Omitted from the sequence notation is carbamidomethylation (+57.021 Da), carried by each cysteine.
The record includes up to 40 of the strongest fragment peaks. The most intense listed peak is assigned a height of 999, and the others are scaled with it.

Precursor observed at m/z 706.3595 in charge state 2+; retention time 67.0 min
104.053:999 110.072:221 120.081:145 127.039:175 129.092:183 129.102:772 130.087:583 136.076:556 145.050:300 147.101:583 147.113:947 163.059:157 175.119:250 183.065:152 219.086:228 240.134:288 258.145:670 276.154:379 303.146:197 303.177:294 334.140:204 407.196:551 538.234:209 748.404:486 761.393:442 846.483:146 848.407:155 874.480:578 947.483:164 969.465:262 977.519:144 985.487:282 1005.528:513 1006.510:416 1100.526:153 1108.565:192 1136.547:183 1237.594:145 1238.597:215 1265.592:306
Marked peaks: immonium M at 104.05; y1-H2O at 129.10; y1-NH3 at 130.09; immonium Y at 136.08; y1 at 147.11; y2-H2O at 258.15; y2 at 276.15; b2-NH3 at 303.15; y3 at 407.20; y4 at 538.23; b6 at 761.39; a7 at 846.48; b7 at 874.48; a8 at 977.52; b8 at 1005.53; a9 at 1108.57; b9 at 1136.55; b10 at 1265.59
Possible peptides: {"YREQLALMMEK": "confident"}
Molecular formula: C61H102N16O18S2 | Theoretical neutral mass: 1410.6999 Da | Intensity explained: 61% | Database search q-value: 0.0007 | Observed mass: 1410.704 Da | Order not fixed by the main ion series: Y1-A6

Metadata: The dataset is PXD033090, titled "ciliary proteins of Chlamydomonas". The specimen is from Chlamydomonas reinhardtii. Conditions of this sample: strain: 21gr (CC-1690, mt+); genotype: wild type; material: cilia. Proteolysis was carried out with trypsin. Instrument: Q Exactive HF (fragmentation by HCD).